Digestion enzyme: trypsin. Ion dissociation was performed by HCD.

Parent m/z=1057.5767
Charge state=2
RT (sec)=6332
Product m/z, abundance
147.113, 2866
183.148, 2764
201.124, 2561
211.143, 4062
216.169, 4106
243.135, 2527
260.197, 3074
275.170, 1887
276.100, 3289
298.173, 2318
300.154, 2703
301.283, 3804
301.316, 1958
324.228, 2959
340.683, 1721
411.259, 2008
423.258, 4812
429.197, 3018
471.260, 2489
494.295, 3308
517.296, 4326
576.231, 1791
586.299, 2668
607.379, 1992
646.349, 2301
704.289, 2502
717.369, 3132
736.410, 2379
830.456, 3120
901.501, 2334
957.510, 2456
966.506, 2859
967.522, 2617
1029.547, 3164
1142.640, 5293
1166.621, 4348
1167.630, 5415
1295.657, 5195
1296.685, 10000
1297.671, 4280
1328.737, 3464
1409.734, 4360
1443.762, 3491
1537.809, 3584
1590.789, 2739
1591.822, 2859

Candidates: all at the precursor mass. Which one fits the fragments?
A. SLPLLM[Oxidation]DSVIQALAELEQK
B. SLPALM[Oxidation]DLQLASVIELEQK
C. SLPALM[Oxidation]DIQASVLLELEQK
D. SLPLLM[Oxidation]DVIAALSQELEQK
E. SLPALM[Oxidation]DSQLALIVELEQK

Answer: A

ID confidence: high
Peaks accounted for: 1142.64 is y10; 517.30 is y4; 1443.76 is y13; 1328.74 is y12; 1029.55 is y9; 717.37 is y6; 830.46 is y7; 324.23 is internal-LPL; 147.11 is y1; 1590.79 is y14; 201.12 is b2; 471.26 is internal-PLLM[Oxidation]; 957.51 is y17 2+; 901.50 is y8; 298.17 is b3; 646.35 is y5; 411.26 is b4; 607.38 is b6-CH4SO; 275.17 is y2